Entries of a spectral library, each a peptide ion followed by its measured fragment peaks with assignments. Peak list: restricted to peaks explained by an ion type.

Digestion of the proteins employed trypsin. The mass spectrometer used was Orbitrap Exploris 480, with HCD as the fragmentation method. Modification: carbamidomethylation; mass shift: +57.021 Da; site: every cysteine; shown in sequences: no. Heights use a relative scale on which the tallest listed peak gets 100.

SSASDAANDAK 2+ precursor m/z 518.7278
129.101 56 y1-H2O
130.085 14 y1-NH3
131.081 27 int SA-CO
141.066 6 int SA-H2O
147.076 82 a2
147.112 41 y1
157.060 79 b2-H2O
159.076 34 int SA
175.070 71 b2
187.072 6 int DA
203.067 8 int SD
218.149 40 y2
228.097 67 b3-H2O
230.078 7 int ND
246.107 15 b3
256.091 10 int ASD-H2O
258.109 6 int DAA
274.102 18 int ASD
315.129 3 b4-H2O
315.168 17 y3-H2O
333.177 19 y3
345.138 11 int ASDA
372.152 11 int DAAN
422.695 4 y9-H2O++
429.210 4 y4-H2O
430.190 6 y4-NH3
447.216 30 y4
466.207 3 y10-H2O++
501.232 9 y5-NH3
589.290 60 y6
704.316 60 y7
773.345 8 y8-H2O
791.348 100 y8
862.385 53 y9
Reliability: 0.99